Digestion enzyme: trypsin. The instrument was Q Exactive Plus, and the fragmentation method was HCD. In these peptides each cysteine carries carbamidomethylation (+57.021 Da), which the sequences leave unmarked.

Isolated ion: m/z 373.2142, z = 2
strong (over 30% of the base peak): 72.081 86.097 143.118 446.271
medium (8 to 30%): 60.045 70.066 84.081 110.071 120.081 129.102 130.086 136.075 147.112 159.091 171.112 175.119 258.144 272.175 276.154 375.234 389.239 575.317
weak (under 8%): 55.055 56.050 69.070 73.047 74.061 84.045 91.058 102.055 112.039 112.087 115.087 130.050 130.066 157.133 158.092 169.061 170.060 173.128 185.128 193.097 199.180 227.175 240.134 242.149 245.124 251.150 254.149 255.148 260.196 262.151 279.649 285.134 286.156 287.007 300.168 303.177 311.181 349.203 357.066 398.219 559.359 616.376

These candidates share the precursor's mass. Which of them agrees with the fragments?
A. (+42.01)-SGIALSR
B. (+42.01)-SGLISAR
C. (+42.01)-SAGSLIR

Best fit: A
Matched b and y ion counts: 7 for A, 5 for B and 3 for C.

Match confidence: 99%
Interpreted peaks: L/I immonium at 86.097, y4 at 446.271, y1 at 175.119, y3 at 375.234, S immonium at 60.045, a1 at 102.055, y2 at 262.151, b2-H2O at 169.061, y2-NH3 at 245.124, y6 at 616.376, y1-NH3 at 158.092, int GIA at 242.149, b1 at 130.050, R-NH3 immonium at 112.087, y5 at 559.359